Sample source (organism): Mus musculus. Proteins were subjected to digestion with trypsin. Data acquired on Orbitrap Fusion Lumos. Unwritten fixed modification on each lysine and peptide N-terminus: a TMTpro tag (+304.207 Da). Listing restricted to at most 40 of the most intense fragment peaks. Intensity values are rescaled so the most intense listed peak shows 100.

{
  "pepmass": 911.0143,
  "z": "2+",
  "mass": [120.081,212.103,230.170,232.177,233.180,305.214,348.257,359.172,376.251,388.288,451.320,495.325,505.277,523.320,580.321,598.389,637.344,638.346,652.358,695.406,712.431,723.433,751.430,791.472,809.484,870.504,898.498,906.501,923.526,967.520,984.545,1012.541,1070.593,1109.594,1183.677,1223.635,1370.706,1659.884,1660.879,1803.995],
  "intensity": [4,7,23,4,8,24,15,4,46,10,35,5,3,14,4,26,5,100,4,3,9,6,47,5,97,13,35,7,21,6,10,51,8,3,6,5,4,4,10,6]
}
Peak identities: {"451.320": "y1", "598.389": "y2", "712.431": "y3", "809.484": "y4", "923.526": "y5", "1070.593": "y6", "1183.677": "y7", "376.251": "b1", "523.320": "b2", "638.346": "b3", "751.430": "b4", "898.498": "b5", "1012.541": "b6", "1109.594": "b7", "1223.635": "b8", "1370.706": "b9", "695.406": "y3-NH3", "791.472": "y4-H2O", "906.501": "y5-NH3", "348.257": "a1", "495.325": "a2", "723.433": "a4", "870.504": "a5", "984.545": "a6", "212.103": "internal NP", "359.172": "internal FNP", "120.081": "immonium F", "305.214": "whole tag"}
Possible peptides:
- AFDLFNPNFK 99%
Molecular formula: C75[13C]14H131N15[15N]4O21 | Theoretical neutral mass: 1820.0118 Da | Precursor mass error: +1.2 ppm | Explained intensity: 88% | Source protein: Small ribosomal subunit protein mS23 (Mrps23, Q8VE22) | Position in protein: 84-93 | Organism: Mus musculus | Precursor neutral mass: 1820.014 Da | Order not fixed by the main ion series: none